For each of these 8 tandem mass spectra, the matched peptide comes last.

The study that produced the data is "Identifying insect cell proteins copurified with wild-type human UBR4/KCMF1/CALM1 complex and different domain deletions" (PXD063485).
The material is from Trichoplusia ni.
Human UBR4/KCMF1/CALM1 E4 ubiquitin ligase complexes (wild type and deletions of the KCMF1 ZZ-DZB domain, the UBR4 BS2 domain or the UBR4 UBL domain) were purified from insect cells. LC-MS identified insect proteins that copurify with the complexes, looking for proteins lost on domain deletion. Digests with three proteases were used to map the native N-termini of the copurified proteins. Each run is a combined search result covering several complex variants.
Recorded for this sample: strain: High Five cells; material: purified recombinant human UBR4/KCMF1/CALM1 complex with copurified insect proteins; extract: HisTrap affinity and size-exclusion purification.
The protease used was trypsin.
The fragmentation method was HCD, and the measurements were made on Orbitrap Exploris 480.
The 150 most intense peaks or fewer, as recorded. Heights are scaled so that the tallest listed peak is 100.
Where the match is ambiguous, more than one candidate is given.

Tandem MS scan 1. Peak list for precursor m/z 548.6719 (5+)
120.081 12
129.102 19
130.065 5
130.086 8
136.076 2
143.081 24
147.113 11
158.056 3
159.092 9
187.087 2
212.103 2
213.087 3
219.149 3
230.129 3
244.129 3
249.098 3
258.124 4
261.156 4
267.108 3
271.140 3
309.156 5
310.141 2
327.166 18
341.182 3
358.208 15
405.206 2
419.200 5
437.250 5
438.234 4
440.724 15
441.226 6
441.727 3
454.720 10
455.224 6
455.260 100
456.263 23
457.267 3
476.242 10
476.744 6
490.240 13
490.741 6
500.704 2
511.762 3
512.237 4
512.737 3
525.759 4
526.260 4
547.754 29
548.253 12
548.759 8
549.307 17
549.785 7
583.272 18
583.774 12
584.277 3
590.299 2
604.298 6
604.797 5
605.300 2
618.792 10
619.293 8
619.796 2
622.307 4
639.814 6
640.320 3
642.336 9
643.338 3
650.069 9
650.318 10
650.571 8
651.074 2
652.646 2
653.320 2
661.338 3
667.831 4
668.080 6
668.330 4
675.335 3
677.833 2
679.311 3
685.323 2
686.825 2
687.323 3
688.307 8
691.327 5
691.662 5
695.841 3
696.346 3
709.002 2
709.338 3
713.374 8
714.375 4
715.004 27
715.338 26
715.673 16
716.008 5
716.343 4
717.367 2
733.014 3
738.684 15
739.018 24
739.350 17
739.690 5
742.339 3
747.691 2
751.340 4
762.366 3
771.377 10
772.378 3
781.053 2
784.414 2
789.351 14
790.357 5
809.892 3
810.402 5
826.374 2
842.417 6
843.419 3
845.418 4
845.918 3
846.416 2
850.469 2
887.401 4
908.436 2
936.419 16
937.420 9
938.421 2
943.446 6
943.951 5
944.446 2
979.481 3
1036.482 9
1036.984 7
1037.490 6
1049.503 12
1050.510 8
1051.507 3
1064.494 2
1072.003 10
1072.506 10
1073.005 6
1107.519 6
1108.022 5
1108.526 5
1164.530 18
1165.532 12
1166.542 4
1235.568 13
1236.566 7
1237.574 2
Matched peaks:
147.113,y1 +K
261.156,y2 +N
358.208,y3 +P
455.260,y4 +P
622.307,y10++
695.841,y11++ +F
809.892,y13++ +DL
845.418,y14++ +A
652.646,y16+++ +EH
143.081,b2 +AA
784.414,b7
525.759,b9++ +EH
618.792,b11++ +AD
675.335,b12++ +L
762.366,b19+++
129.102,y1-H2O
130.086,y1-NH3
244.129,y2-NH3
341.182,y3-NH3
437.250,y4-H2O
438.234,y4-NH3
687.323,y11-NH3++
309.156,PPN internal
310.141,DPP internal
120.081,immonium F
159.092,immonium W
456.263,y4 M+1
457.267,y4 M+2
526.260,b9++ M+1
619.293,b11++ M+1
619.796,b11++ M+2
696.346,y11++ M+1
845.918,y14++ M+1
846.416,y14++ M+2
Call: AAAWIRDEHADLFTTREWDPPNK
Estimated probability: 0.99

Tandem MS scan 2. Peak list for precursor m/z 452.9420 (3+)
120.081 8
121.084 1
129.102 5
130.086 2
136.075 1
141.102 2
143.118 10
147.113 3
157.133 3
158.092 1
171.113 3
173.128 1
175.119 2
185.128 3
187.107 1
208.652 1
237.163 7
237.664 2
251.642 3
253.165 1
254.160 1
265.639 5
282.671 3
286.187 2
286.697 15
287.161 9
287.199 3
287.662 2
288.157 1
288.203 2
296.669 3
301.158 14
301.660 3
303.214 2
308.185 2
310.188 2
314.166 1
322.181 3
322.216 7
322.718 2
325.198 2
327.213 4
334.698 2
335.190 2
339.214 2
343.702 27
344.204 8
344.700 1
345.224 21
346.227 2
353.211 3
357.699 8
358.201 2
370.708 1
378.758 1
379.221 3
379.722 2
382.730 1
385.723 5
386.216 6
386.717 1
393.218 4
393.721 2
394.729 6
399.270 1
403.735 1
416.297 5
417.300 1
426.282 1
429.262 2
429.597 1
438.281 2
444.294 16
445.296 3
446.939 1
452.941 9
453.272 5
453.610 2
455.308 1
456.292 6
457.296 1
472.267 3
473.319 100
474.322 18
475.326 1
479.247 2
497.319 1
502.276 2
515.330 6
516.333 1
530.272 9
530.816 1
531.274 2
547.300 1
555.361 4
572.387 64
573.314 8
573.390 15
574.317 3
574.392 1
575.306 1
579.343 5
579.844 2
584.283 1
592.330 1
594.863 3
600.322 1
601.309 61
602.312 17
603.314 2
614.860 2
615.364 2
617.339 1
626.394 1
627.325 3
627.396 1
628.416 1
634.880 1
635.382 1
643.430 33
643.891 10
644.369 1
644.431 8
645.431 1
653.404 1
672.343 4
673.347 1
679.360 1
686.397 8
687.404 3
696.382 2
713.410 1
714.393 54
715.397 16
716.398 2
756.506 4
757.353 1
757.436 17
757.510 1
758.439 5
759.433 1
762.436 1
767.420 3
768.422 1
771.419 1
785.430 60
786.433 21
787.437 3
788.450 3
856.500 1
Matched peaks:
147.113,y1 +K
303.214,y2 +R
416.297,y3 +L
208.652,y3++
473.319,y4 +G
237.163,y4++
572.387,y5 +V
286.697,y5++
643.430,y6 +A
322.216,y6++
756.506,y7 +L
378.758,y7++
594.863,y10++ +RFE
429.262,y11+++ +P
325.198,b3 +APR
472.267,b4 +F
601.309,b5 +E
301.158,b5++
714.393,b6 +L
357.699,b6++
785.430,b7 +A
393.218,b7++
129.102,y1-H2O
130.086,y1-NH3
286.187,y2-NH3
399.270,y3-NH3
455.308,y4-H2O
456.292,y4-NH3
555.361,y5-NH3
626.394,y6-NH3
634.880,y11-NH3++
584.283,b5-NH3
696.382,b6-H2O
767.420,b7-H2O
141.102,a2
573.314,a5
686.397,a6
757.436,a7
446.939,prec-H2O+++
452.941,prec+++
143.118,AV-CO internal
157.133,LA-CO internal
171.113,AV internal
185.128,LA internal
254.160,PR internal
327.213,GLR internal
426.282,VGLR internal
530.272,PRFE internal
120.081,immonium F
121.084,immonium F M+1
237.664,y4++ M+1
287.199,y5++ M+1
301.660,b5++ M+1
322.718,y6++ M+1
358.201,b6++ M+1
393.721,b7++ M+1
417.300,y3 M+1
429.597,y11+++ M+1
453.272,prec+++ M+1
453.610,prec+++ M+2
457.296,y4-NH3 M+1
474.322,y4 M+1
475.326,y4 M+2
531.274,PRFE internal M+1
573.390,y5 M+1
574.317,a5 M+1
574.392,y5 M+2
602.312,b5 M+1
603.314,b5 M+2
627.396,y6-NH3 M+1
635.382,y11-NH3++ M+1
644.431,y6 M+1
645.431,y6 M+2
687.404,a6 M+1
715.397,b6 M+1
716.398,b6 M+2
757.510,y7 M+1
758.439,a7 M+1
768.422,b7-H2O M+1
786.433,b7 M+1
787.437,b7 M+2
Call: APRFELAVGLRK
Estimated probability: 0.99

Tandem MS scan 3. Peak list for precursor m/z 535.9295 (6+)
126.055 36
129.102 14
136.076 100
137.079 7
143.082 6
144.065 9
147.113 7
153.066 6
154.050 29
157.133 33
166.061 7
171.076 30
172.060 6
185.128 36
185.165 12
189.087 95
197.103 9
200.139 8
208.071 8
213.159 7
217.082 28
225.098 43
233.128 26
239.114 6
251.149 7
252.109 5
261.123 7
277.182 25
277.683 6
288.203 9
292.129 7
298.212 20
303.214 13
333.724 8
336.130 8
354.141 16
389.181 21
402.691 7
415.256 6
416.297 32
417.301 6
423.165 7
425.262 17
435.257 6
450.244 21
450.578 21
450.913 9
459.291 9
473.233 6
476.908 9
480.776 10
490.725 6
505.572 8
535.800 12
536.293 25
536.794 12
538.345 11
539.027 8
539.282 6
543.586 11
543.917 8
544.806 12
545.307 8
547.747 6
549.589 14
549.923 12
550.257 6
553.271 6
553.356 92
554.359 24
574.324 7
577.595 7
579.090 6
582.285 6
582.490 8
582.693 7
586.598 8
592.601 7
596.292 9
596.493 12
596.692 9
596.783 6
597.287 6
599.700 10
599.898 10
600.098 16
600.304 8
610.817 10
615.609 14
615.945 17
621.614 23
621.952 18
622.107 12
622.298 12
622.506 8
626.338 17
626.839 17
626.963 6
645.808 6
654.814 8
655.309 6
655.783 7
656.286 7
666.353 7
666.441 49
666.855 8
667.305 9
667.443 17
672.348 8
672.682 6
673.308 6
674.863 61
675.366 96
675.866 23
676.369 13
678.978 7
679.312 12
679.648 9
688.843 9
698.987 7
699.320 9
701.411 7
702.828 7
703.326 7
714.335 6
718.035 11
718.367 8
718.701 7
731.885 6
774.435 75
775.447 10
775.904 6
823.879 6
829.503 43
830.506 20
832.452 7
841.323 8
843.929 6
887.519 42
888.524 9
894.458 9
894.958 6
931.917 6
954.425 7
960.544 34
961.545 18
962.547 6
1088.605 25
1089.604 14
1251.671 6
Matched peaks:
147.113,y1 +K
303.214,y2 +R
416.297,y3 +I
553.356,y4 +H
277.182,y4++
666.441,y5 +I
333.724,y5++
829.503,y6 +Y
415.256,y6++
960.544,y7 +M
480.776,y7++
1088.605,y8 +Q
544.806,y8++
1251.671,y9 +Y
626.338,y9++
674.863,y10++ +P
450.244,y10+++
731.885,y11++ +N
843.929,y13++ +HS
894.458,y14++ +T
672.348,y16+++ +NI
718.035,y17+++ +H
217.082,b2 +SE
655.783,b12++
931.917,b17++
621.614,b17+++
129.102,y1-H2O
200.139,y3-NH3++
666.353,y10-NH3++
423.165,b4-H2O
703.326,b13-H2O++
189.087,a2
197.103,SH-CO internal
225.098,SH internal
233.128,PY-CO internal
239.114,TH internal
251.149,LH internal
252.109,HN internal
261.123,PY internal
292.129,YQ internal
336.130,ESH-H2O internal
354.141,ESH internal
389.181,PYQ internal
136.076,immonium Y
137.079,immonium Y M+1
277.683,y4++ M+1
417.301,y3 M+1
450.578,y10+++ M+1
450.913,y10+++ M+2
545.307,y8++ M+1
554.359,y4 M+1
621.952,b17+++ M+1
626.839,y9++ M+1
656.286,b12++ M+1
666.855,y10-NH3++ M+1
667.443,y5 M+1
672.682,y16+++ M+1
675.366,y10++ M+1
675.866,y10++ M+2
676.369,y10++ M+3
718.367,y17+++ M+1
718.701,y17+++ M+2
830.506,y6 M+1
894.958,y14++ M+1
961.545,y7 M+1
962.547,y7 M+2
1089.604,y8 M+1
Call: SESHETSTSLHNITHSNPYQMYIHIRK
Estimated probability: 0.99

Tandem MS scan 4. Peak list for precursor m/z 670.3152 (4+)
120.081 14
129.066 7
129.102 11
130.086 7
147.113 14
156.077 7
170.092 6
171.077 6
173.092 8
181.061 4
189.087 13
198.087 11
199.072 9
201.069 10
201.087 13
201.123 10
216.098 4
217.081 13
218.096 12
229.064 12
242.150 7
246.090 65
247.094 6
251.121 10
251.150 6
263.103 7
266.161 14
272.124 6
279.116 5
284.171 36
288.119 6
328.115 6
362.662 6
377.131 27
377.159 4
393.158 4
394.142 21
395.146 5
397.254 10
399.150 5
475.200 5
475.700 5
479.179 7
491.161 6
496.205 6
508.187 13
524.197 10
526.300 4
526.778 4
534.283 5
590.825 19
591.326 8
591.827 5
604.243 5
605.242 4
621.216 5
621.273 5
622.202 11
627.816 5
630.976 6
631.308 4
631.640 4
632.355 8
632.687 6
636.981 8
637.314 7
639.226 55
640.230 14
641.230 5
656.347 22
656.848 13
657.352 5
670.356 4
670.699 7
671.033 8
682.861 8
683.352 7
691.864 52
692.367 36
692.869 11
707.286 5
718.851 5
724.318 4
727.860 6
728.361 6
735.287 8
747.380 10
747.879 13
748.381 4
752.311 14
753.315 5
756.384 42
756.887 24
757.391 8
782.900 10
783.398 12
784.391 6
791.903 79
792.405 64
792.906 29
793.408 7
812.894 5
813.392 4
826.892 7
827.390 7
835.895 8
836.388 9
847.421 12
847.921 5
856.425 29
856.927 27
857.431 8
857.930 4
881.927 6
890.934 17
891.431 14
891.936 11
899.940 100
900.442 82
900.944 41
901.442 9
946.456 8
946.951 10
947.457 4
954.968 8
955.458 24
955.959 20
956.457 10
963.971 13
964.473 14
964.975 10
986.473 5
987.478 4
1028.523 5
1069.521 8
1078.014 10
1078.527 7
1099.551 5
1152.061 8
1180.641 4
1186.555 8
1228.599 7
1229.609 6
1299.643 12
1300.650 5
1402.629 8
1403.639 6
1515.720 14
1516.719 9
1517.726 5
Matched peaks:
147.113,y1 +K
284.171,y2 +H
397.254,y3 +L
526.300,y4 +E
534.283,y8++
1180.641,y9 +L
590.825,y9++
656.347,y10++ +M
691.864,y11++ +A
756.384,y12++ +E
791.903,y13++ +A
856.425,y14++ +E
899.940,y15++ +S
963.971,y16++ +Q
246.090,b2 +MN
377.131,b3 +M
524.197,b4 +F
639.226,b5 +D
752.311,b6 +I
129.102,y1-H2O
130.086,y1-NH3
266.161,y2-H2O
682.861,y11-H2O++
683.352,y11-NH3++
747.380,y12-H2O++
782.900,y13-H2O++
783.398,y13-NH3++
847.421,y14-H2O++
890.934,y15-H2O++
954.968,y16-H2O++
955.458,y16-NH3++
1069.521,y18-NH3++
229.064,b2-NH3
621.216,b5-H2O
622.202,b5-NH3
735.287,b6-NH3
218.096,a2
496.205,a4
724.318,a6
173.092,EA-CO internal
189.087,SE-CO internal
198.087,QS-H2O internal
199.072,SE-H2O internal
201.087,EA internal
216.098,QS internal
217.081,SE internal
242.150,IQ internal
251.121,MF-CO internal
251.150,LH internal
263.103,FD internal
272.124,AEA internal
279.116,MF internal
288.119,SEA internal
393.158,NMF internal
394.142,MFD internal
508.187,NMFD internal
120.081,immonium F
247.094,b2 M+1
395.146,MFD internal M+1
591.326,y9++ M+1
591.827,y9++ M+2
640.230,b5 M+1
641.230,b5 M+2
656.848,y10++ M+1
657.352,y10++ M+2
692.367,y11++ M+1
692.869,y11++ M+2
747.879,y12-H2O++ M+1
748.381,y12-H2O++ M+2
753.315,b6 M+1
756.887,y12++ M+1
757.391,y12++ M+2
792.405,y13++ M+1
792.906,y13++ M+2
793.408,y13++ M+3
847.921,y14-H2O++ M+1
856.927,y14++ M+1
857.431,y14++ M+2
857.930,y14++ M+3
891.431,y15-H2O++ M+1
891.936,y15-H2O++ M+2
900.442,y15++ M+1
900.944,y15++ M+2
901.442,y15++ M+3
955.959,y16-NH3++ M+1
956.457,y16-NH3++ M+2
964.473,y16++ M+1
964.975,y16++ M+2
Call: MNMFDIQSEAEAMLERQQELHK
Estimated probability: 0.99

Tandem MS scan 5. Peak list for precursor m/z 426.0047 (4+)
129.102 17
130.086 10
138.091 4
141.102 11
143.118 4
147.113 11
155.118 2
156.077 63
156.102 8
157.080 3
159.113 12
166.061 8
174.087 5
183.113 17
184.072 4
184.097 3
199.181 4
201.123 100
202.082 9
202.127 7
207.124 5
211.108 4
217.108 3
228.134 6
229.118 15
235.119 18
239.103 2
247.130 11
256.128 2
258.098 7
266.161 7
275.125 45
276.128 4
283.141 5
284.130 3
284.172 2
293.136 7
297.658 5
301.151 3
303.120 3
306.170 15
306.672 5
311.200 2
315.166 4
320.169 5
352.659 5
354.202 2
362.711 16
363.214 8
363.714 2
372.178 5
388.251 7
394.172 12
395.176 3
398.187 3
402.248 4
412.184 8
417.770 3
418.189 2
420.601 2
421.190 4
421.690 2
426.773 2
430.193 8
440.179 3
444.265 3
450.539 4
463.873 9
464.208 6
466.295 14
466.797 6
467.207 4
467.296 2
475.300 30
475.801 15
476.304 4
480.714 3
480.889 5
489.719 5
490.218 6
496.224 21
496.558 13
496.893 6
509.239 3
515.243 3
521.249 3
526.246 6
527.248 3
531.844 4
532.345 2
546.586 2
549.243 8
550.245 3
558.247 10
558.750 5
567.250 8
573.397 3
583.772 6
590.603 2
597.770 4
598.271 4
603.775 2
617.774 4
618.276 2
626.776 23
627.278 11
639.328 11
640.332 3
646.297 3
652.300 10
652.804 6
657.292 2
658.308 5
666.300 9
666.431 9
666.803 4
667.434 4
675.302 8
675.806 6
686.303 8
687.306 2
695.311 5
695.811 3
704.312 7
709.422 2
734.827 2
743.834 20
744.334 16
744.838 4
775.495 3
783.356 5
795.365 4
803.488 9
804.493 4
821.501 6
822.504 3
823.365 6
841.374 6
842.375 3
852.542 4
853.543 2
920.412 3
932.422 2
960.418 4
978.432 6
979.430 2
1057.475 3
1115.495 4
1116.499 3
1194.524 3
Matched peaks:
147.113,y1 +K
284.172,y2 +H
852.542,y7
475.300,y8++ +P
531.844,y9++ +L
266.161,b2 +HK
526.246,b4 +ME
639.328,b5 +L
320.169,b5++
709.422,b12++
129.102,y1-H2O
130.086,y1-NH3
417.770,y7-H2O++
466.295,y8-H2O++
466.797,y8-H2O++ M+1
467.296,y8-H2O++ M+2
475.801,y8++ M+1
476.304,y8++ M+2
527.248,b4 M+1
532.345,y9++ M+1
640.332,b5 M+1
853.543,y7 M+1
Call: HKMELLPSVRILHK
Estimated probability: 0.90

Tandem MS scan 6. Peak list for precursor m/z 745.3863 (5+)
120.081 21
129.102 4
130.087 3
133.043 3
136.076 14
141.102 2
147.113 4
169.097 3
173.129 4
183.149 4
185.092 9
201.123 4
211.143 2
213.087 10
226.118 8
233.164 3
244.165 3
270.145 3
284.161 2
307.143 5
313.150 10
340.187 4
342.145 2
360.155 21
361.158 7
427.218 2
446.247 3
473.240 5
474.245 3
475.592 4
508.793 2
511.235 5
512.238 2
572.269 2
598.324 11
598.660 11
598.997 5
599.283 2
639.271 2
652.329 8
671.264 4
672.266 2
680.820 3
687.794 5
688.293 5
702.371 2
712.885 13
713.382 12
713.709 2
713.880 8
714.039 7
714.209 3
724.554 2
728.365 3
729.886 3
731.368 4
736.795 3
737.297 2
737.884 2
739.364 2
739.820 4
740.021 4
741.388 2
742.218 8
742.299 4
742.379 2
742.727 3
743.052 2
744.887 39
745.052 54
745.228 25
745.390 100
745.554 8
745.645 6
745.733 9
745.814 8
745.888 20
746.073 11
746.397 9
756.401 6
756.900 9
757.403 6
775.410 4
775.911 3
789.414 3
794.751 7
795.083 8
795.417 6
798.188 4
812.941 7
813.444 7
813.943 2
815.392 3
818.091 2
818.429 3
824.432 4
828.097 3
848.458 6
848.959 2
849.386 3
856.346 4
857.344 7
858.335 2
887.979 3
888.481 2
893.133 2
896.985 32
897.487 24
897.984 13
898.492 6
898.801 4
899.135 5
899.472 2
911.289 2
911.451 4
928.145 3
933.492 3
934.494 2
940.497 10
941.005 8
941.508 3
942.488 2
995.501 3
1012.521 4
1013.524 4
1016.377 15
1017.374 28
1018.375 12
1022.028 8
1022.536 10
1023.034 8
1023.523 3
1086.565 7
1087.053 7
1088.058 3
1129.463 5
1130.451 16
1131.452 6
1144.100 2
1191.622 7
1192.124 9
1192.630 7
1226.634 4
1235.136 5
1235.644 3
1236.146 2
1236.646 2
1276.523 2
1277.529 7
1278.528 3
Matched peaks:
147.113,y1 +K
244.165,y2 +P
933.492,y8
712.885,y12++
475.592,y12+++
756.401,y13++ +S
812.941,y14++ +L
848.458,y15++ +A
896.985,y16++ +P
598.324,y16+++
940.497,y17++ +S
1022.028,y18++ +Y
1086.565,y19++ +E
1191.622,y21++ +PL
794.751,y21+++
1235.136,y22++ +S
898.801,y24+++ +PQ
201.123,b2 +LS
942.488,b10
995.501,b29+++
129.102,y1-H2O
130.087,y1-NH3
887.979,y16-H2O++
270.145,b3-H2O
728.365,b8-H2O
173.129,a2
284.161,PVS internal
313.150,SPQ internal
340.187,PLE internal
427.218,SPLE internal
652.329,PQSPLE internal
136.076,immonium Y
598.660,y16+++ M+1
598.997,y16+++ M+2
713.382,y12++ M+1
713.880,y12++ M+2
756.900,y13++ M+1
757.403,y13++ M+2
795.083,y21+++ M+1
795.417,y21+++ M+2
813.444,y14++ M+1
813.943,y14++ M+2
848.959,y15++ M+1
888.481,y16-H2O++ M+1
897.487,y16++ M+1
897.984,y16++ M+2
898.492,y16++ M+3
899.135,y24+++ M+1
899.472,y24+++ M+2
934.494,y8 M+1
941.005,y17++ M+1
941.508,y17++ M+2
1022.536,y18++ M+1
1023.034,y18++ M+2
1192.124,y21++ M+1
1192.630,y21++ M+2
1235.644,y22++ M+1
1236.146,y22++ M+2
1236.646,y22++ M+3
Call: LSSISNSGPVSPQSPLEYSPALSPTHRPPLHNMPK
Estimated probability: 0.99

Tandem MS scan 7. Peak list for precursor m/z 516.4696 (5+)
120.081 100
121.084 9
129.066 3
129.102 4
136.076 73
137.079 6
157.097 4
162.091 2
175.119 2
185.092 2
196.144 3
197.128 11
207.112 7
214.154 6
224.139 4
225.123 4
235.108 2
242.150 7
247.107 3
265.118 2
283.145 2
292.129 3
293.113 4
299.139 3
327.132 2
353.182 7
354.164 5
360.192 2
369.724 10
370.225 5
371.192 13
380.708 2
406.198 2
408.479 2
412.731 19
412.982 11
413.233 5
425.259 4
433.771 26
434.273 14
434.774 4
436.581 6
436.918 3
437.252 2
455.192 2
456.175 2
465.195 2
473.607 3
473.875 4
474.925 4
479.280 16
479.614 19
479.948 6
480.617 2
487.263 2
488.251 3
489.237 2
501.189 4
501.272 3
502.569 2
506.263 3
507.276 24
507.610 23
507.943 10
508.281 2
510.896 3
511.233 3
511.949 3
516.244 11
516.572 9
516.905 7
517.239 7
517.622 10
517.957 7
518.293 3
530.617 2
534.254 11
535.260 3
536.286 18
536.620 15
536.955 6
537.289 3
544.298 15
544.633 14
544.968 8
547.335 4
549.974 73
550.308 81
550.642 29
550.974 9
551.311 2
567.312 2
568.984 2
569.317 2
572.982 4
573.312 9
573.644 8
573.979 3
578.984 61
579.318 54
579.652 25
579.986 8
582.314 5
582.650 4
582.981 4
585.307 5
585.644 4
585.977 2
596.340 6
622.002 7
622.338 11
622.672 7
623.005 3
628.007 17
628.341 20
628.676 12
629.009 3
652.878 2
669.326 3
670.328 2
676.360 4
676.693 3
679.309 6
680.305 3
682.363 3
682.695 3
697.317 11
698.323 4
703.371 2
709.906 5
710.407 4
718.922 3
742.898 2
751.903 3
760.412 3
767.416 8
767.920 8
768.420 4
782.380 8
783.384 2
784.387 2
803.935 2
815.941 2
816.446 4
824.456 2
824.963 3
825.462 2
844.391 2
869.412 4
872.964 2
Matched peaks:
433.771,y6++
479.280,y11+++
824.456,y13++ +PD
549.974,y13+++
578.984,y14+++ +S
628.007,y15+++ +F
682.363,y16+++ +Y
242.150,b2 +QI
371.192,b3 +E
534.254,b4 +Y
697.317,b5 +Y
844.391,b6 +F
129.102,y1-H2O
425.259,y6-NH3++
596.340,y9-NH3++
652.878,y10-NH3++
709.906,y11-NH3++
767.416,y12-NH3++
815.941,y13-NH3++
224.139,b2-H2O
225.123,b2-NH3
353.182,b3-H2O
354.164,b3-NH3
679.309,b5-H2O
214.154,a2
506.263,a4
669.326,a5
157.097,SP-CO internal
185.092,SP internal
207.112,FS-CO internal
235.108,FS internal
265.118,EY-CO internal
293.113,EY internal
299.139,YY-CO internal
327.132,YY internal
406.198,IEY internal
456.175,EYY internal
120.081,immonium F
136.076,immonium Y
121.084,immonium F M+1
137.079,immonium Y M+1
434.273,y6++ M+1
434.774,y6++ M+2
479.614,y11+++ M+1
479.948,y11+++ M+2
535.260,b4 M+1
550.308,y13+++ M+1
550.642,y13+++ M+2
550.974,y13+++ M+3
579.318,y14+++ M+1
579.652,y14+++ M+2
579.986,y14+++ M+3
628.341,y15+++ M+1
628.676,y15+++ M+2
629.009,y15+++ M+3
670.328,a5 M+1
682.695,y16+++ M+1
698.323,b5 M+1
710.407,y11-NH3++ M+1
767.920,y12-NH3++ M+1
768.420,y12-NH3++ M+2
816.446,y13-NH3++ M+1
824.963,y13++ M+1
825.462,y13++ M+2
Call: QIEYYFSPDNLARDFFLRRK
Estimated probability: 0.90

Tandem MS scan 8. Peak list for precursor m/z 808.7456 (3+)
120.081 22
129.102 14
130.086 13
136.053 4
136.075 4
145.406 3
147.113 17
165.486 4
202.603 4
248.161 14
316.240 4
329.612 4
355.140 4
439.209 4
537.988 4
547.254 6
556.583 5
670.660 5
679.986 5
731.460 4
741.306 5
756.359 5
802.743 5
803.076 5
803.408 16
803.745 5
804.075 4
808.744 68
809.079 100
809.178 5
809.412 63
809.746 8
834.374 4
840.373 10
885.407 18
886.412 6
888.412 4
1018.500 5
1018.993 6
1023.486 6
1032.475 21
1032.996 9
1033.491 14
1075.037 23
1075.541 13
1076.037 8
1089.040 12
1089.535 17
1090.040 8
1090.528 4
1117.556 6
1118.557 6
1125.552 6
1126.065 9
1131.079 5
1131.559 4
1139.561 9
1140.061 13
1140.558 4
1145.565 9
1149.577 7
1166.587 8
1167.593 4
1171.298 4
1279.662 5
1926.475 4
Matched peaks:
147.113,y1 +K
248.161,y2 +T
1166.587,y10
1279.662,y11 +L
756.359,b6
885.407,b7 +E
1032.475,b8 +F
1145.565,b9 +L
1089.040,b18++
1139.561,b19++ +T
129.102,y1-H2O
130.086,y1-NH3
1023.486,b17-H2O++
802.743,prec-H2O+++
808.744,prec+++
120.081,immonium F
803.076,prec-H2O+++ M+1
809.079,prec+++ M+1
809.412,prec+++ M+2
809.746,prec+++ M+3
886.412,b7 M+1
1089.535,b18++ M+1
1090.040,b18++ M+2
1140.061,b19++ M+1
1140.558,b19++ M+2
1167.593,y10 M+1
Call: NRENLEEFLLSC(+57.02)DRVTSLTK
Estimated probability: 0.90